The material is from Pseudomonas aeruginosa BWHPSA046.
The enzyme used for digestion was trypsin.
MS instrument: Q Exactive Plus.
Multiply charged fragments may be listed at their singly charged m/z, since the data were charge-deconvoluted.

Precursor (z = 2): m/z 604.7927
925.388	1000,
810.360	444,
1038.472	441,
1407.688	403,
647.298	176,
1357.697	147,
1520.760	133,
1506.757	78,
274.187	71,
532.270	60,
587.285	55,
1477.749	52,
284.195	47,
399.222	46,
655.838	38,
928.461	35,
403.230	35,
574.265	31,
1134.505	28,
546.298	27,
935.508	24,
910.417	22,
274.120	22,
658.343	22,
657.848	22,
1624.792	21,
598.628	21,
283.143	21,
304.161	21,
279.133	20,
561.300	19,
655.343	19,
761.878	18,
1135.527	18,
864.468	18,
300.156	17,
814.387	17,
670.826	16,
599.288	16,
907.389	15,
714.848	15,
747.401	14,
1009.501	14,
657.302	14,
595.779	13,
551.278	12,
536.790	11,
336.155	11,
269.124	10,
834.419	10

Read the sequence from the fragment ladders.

With a charge of 2+, the precursor at m/z 604.7927 amounts to 1207.571 Da as a neutral molecule.

y series, C-terminal residue first, counted from water plus a proton (19.018):
y2 304.161: +285.143 = perhaps E + R, or V + W (order unknown)
y3 403.230: +99.069 = V
y4 532.270: +129.040 = E
y5 647.298: +115.028 = D
y6 810.360: +163.062 = Y
y7 925.388: +115.028 = D
y8 1038.472: +113.084 = L/I
Final y -> MH+: 170.11 = perhaps A + V, or G + L/I (order unknown)

The b-ion series, read from the N-terminus, with a start of 1.007 (one proton):
b(n) 284.195: +283.188 = unidentified residues
b(n) 399.222: +115.027 = D

From these steps alone: {170.11}LDYDEV{285.143}. Read L as L or I.

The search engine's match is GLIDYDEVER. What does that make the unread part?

- GL: calculated 170.106, observed 170.11
- ER: calculated 285.144, observed 285.143
The peptide's calculated mass is 1207.572 Da.

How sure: 0.99
Ion assignments:
| m/z | ion |
|---|---|
| 304.161 | y2 |
| 403.230 | y3 |
| 532.270 | y4 |
| 647.298 | y5 |
| 810.360 | y6 |
| 925.388 | y7 |
| 1038.472 | y8 |
| 284.195 | b3 |
| 399.222 | b4 |